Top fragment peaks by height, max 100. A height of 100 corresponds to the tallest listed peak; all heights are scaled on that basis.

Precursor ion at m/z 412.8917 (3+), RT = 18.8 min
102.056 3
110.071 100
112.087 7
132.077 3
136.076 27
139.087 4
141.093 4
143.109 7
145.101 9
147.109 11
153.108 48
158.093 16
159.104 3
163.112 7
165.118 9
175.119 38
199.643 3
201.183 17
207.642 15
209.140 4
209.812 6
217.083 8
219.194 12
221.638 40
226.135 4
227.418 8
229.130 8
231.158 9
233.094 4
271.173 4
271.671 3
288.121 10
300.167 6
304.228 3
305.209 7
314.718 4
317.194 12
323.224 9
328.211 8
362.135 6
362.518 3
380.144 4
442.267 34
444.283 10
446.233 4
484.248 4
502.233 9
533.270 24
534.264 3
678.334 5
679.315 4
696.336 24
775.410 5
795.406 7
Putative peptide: (itraq8)-HVYSEAAR
ID confidence: 0.99
Modifications: an iTRAQ 8-plex tag on the N-terminus | Elemental formula: C47[13C]7H85N16[15N]O16 | Theoretical neutral mass: 1235.6565 Da | Mass error: -2.6 ppm | Stretches of unproven order: none
Annotation: [(175.119, "y1"), (317.194, "y3"), (446.233, "y4"), (533.270, "y5"), (696.336, "y6"), (795.406, "y7"), (442.267, "b1"), (221.638, "b1(2+)"), (271.173, "b2(2+)"), (158.093, "y1-17"), (229.130, "y2-17"), (300.167, "y3-17"), (678.334, "y6-18"), (679.315, "y6-17"), (217.083, "internal SE"), (288.121, "internal SEA"), (362.135, "internal YSE-18"), (380.144, "internal YSE"), (102.056, "E immonium"), (110.071, "H immonium"), (112.087, "R-17 immonium"), (136.076, "Y immonium")]

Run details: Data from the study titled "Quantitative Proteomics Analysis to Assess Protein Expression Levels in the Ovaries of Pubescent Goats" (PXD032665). The sample was taken from Capra hircus. Sample details: strain: Anhui white goat; material: ovary; itraq mix: prepubertal and pubertal ovaries. The enzyme used for digestion was trypsin. Run on Q Exactive HF.